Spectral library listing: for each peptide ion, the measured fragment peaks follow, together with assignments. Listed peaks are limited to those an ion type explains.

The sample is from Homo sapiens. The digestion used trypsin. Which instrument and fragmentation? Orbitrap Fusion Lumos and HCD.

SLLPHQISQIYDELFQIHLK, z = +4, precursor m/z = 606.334
173.129 100 a2
199.180 4 internal LL-CO
201.124 37 b2
216.098 9 internal SQ
227.175 4 internal LL
235.118 5 internal PH
242.151 4 internal QI
245.077 8 internal DE
251.151 6 internal IH
260.197 9 y2
279.098 9 internal YD
314.208 6 b3
363.178 6 internal PHQ
393.238 4 y6++
397.256 19 y3
408.140 10 internal YDE
449.779 6 y7++
476.261 10 internal LPHQ
510.341 10 y4
621.371 5 y5-NH3
638.398 17 y5
653.350 8 y10++
676.380 7 b6
691.352 15 internal PHQISQ
765.407 5 y12-NH3++
785.466 49 y6
789.459 4 b7
898.548 18 y7
1004.548 11 b9
1027.589 11 y8
1142.615 32 y9
1305.674 22 y10
Probability correct: 0.99

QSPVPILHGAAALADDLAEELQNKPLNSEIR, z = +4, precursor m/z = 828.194
169.134 27 internal PV-CO
188.103 23 a2
197.128 11 internal PV
198.087 28 b2-H2O
216.098 26 b2
288.204 15 y2
296.125 15 b3-NH3
394.209 11 b4-H2O
491.779 12 b10-H2O++
527.297 15 b11-H2O++
527.796 17 b11-H2O++ isotope
562.817 15 b12-H2O++
656.374 14 y11++
717.431 14 b7-H2O
720.896 18 y12++
769.904 13 b16-H2O++
785.420 25 y13++
820.936 41 y14++
823.692 50 precursor-H2O++++
823.942 69 precursor-NH3++++
824.192 59 precursor-NH3++++ isotope
859.110 21 y24+++
877.475 16 y15++
934.994 16 y16++
935.491 26 b19++
956.551 14 y8
966.851 100 y27+++
991.506 13 b20-NH3++
992.506 46 y17++
1028.023 63 y18++
1032.226 45 y29+++
1054.568 25 b11-NH3
1070.594 28 y9
1084.565 24 y19++
1120.083 19 y20++
1120.575 30 b22++
1125.608 46 b12-NH3
1155.601 20 y21++
1181.621 14 y10-NH3
1198.655 23 y10
1219.632 47 y23++
1238.682 11 b13-NH3
1288.161 26 y24++
1311.739 14 y11
Probability correct: 0.99

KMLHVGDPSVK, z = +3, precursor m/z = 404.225
129.102 100 y1-H2O
130.086 54 y1-NH3
147.113 66 y1
246.181 15 y2
247.131 12 b4-NH3++
333.213 18 y3
382.193 21 internal MLH
391.207 12 b7++
409.183 16 internal HVGD
419.727 18 y8++
430.267 71 y4
493.262 14 b4-NH3
510.285 18 b4
602.319 18 y6
701.381 11 y7
764.386 11 b7-NH3
838.432 11 y8
Probability correct: 0.99

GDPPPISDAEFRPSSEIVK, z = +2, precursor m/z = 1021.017
246.181 4 y2
270.110 7 b3
359.269 3 y3
367.162 4 b4
405.249 3 internal PPPI
510.256 3 internal PPISD
607.308 7 internal PPPISD
759.427 2 y7
837.940 10 y15++
838.442 17 y15++ isotope
877.965 5 y16-NH3++
886.467 38 y16++
886.968 61 y16++ isotope
925.986 3 y17-H2O++
926.487 7 y17-NH3++
934.994 59 y17++
935.494 100 y17++ isotope
1012.513 3 precursor-NH3++
1062.592 4 y9
1262.668 8 y11
1377.695 6 y12
1464.723 9 y13
1465.729 9 y13 isotope
1577.829 3 y14
1578.824 3 y14 isotope
1657.826 2 y15-NH3
1674.867 23 y15
1675.872 31 y15 isotope
1771.928 9 y16
1772.933 12 y16 isotope
Probability correct: 0.99

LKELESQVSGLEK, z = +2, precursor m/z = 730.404
129.102 100 y1-H2O
130.086 7 y1-NH3
147.113 16 y1
242.186 25 b2
258.145 12 y2-H2O
276.156 8 y2
300.157 6 internal GLE
353.217 5 b3-H2O
371.230 29 b3
372.179 5 internal ELE
446.261 12 y4
484.314 6 b4
500.274 5 internal KELE
533.295 23 y5
632.366 10 y6
665.354 6 y12-NH3++
673.863 29 y12++
721.888 11 precursor-NH3++
760.417 6 y7
847.452 38 y8
958.485 7 y9-H2O
976.494 37 y9
1071.563 6 b10
1089.578 41 y10
1200.609 17 y11-H2O
1201.595 13 y11-NH3
1218.621 86 y11
Probability correct: 0.99